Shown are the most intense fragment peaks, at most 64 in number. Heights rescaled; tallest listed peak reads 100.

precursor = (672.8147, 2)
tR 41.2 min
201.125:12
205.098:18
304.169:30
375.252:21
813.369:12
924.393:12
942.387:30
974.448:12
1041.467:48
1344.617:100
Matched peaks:
y7	942.387
y8 +V	1041.467
b2 +FG	205.098
b3 +V	304.169
y7-18	924.393
precursor	1344.617
Call: FGVVEFDDNFR, probability 90%
Chemical formula: C62H85N15O19; Calculated monoisotopic mass: 1343.6146 Da; Matched intensity: 81%; Cleavages seen: 3 of 10; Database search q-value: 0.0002; Observed mass: 1343.615 Da

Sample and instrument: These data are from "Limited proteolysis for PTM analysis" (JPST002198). Proteins were proteolysed with trypsin. Analysis was carried out on TripleTOF 5600.